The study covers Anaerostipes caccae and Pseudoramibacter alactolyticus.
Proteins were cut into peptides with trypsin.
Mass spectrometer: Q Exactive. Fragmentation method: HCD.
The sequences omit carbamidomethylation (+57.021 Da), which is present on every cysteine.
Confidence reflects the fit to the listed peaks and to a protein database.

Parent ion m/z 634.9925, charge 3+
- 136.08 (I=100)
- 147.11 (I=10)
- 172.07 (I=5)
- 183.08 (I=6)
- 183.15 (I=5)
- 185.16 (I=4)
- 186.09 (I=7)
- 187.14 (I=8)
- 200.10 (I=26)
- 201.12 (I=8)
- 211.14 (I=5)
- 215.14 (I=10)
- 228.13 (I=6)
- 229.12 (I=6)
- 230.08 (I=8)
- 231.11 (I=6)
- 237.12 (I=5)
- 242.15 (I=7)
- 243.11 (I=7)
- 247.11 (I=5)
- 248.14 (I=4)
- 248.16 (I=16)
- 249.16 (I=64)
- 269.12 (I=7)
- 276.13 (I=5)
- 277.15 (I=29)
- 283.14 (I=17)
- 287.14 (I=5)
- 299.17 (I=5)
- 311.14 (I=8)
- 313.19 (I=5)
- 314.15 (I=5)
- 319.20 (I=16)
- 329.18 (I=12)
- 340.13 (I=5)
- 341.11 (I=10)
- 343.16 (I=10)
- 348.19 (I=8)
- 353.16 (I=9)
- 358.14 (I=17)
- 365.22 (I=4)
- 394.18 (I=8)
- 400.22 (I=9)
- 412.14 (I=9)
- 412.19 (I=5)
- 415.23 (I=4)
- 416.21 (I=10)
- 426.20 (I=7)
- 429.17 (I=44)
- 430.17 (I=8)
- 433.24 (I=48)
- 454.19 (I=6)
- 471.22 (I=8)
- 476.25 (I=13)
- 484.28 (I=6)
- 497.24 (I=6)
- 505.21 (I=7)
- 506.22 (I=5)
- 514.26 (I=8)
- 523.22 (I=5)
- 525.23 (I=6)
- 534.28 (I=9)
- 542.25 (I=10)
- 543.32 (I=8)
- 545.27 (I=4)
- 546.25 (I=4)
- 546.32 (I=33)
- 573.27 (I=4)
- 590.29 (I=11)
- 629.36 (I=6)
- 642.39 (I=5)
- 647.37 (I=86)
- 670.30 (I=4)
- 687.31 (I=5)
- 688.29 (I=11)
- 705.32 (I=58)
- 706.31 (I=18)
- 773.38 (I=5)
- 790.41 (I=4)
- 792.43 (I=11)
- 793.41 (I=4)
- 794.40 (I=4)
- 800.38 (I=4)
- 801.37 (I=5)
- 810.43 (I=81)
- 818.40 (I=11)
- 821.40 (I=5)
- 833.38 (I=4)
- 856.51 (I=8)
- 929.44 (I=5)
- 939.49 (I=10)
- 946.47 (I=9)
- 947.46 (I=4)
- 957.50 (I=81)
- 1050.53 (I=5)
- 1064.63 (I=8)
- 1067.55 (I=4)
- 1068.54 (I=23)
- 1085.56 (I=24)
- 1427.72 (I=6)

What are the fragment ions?
147.11 → y1
248.16 → y2
319.20 → y3
433.24 → y4
546.32 → y5
647.37 → y6
810.43 → y7
957.50 → y8
1085.56 → y9
1427.72 → y12
277.15 → b2
348.19 → b3
476.25 → b4
590.29 → b5
705.32 → b6
818.40 → b7
415.23 → y4-18
416.21 → y4-17
629.36 → y6-18
792.43 → y7-18
793.41 → y7-17
939.49 → y8-18
1067.55 → y9-18
1068.54 → y9-17
534.28 → y9-18^2
573.27 → b5-17
687.31 → b6-18
688.29 → b6-17
801.37 → b7-17
929.44 → b8-17
249.16 → a2
790.41 → a7
186.09 → internal NA
187.14 → internal TI-28
200.10 → internal AQ
201.12 → internal DI-28
215.14 → internal TI
228.13 → internal IN
229.12 → internal DI
230.08 → internal ND
242.15 → internal IQ
243.11 → internal QN
248.14 → internal QF-28
269.12 → internal NAT-18
276.13 → internal QF
283.14 → internal FY-28
287.14 → internal NAT
299.17 → internal INA
311.14 → internal FY
313.19 → internal IAQ
314.15 → internal AQN
329.18 → internal TIN
343.16 → internal NDI
358.14 → internal QND
400.22 → internal TINA
429.17 → internal AQND
471.22 → internal QNDI
136.08 → Imm-Y

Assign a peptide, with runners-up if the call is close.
{"YIAQNDIQFYTINATK": "firm, 99%"}

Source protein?
Pyruvate:ferredoxin oxidoreductase (nifJ, E6MEU9, Pseudoramibacter alactolyticus), residues 536 to 551.

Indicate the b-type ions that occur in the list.
b2, b3, b4, b5, b6 and b7.